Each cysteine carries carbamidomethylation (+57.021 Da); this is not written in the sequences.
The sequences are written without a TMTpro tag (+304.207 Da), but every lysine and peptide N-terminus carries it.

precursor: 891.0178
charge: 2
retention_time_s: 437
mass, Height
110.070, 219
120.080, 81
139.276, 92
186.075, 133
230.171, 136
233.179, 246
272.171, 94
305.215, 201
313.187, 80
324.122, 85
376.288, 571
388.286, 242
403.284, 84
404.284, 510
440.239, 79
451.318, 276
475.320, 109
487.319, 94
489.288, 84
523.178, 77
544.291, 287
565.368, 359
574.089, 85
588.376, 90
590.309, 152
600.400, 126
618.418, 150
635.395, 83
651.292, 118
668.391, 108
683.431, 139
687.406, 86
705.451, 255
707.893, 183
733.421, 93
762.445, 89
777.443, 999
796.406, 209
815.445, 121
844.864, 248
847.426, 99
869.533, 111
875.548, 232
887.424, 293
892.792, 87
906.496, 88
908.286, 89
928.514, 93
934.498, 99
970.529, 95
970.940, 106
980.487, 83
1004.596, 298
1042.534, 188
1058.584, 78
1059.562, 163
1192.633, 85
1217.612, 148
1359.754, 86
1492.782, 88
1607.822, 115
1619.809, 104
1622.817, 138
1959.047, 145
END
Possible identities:
1. VTISGLEPDNK (confidence 0.99)
Elemental formula: C66[13C]14H135N15[15N]4O25 | Bond coverage: 7 of 10 | Precursor neutral mass: 1780.021 Da | Residues the ladder does not order: T2-I3, G5-L6, P8-D9
Fragment ions:
  305.215 tag ion
  376.288 a1+
  404.284 b1+
  451.318 y1+
  487.319 b2-H2O+
  565.368 y2+
  600.400 b3-H2O+
  618.418 b3+
  705.451 b4+
  777.443 y4+
  875.548 b6+
  906.496 y5+
  1004.596 b7+
  1058.584 y7-H2O+
  1059.562 y7-NH3+
  1359.754 y10-H2O+

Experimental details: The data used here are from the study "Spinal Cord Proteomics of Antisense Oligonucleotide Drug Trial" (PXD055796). Taxonomy: Homo sapiens. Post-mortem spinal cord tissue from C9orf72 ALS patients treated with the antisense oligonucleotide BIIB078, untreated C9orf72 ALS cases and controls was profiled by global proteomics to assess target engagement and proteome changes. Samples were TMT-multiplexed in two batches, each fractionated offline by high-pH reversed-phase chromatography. Digestion enzyme: trypsin. Fragmentation by HCD; spectra measured on Orbitrap Astral.